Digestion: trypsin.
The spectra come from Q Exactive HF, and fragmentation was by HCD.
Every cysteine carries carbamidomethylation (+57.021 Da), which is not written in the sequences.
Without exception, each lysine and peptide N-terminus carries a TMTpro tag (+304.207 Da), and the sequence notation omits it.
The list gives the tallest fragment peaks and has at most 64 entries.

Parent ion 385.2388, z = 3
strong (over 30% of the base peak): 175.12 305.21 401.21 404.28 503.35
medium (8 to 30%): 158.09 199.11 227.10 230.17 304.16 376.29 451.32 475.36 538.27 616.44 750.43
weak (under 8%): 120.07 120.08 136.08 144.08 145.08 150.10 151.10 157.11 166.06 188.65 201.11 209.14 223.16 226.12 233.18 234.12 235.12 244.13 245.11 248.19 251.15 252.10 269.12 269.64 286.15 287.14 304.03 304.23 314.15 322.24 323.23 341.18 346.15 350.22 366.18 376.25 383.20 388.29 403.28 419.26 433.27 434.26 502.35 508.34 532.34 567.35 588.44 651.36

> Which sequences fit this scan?
VVLHPER
Probability correct: 0.99

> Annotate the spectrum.
* 157.11 = y1-H2O
* 158.09 = y1-NH3
* 175.12 = y1
* 199.11 = internal PE-CO
* 201.11 = y3++
* 223.16 = internal LH-CO
* 227.10 = internal PE
* 235.12 = internal HP
* 251.15 = internal LH
* 269.64 = y4++
* 286.15 = y2-H2O
* 287.14 = y2-NH3
* 304.16 = y2
* 305.21 = whole tag
* 350.22 = internal VLH
* 376.29 = a1
* 383.20 = y3-H2O
* 401.21 = y3
* 404.28 = b1
* 475.36 = a2
* 503.35 = b2
* 538.27 = y4
* 588.44 = a3
* 616.44 = b3
* 651.36 = y5
* 750.43 = y6

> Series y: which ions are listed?
y1, y2, y3, y4, y5 and y6.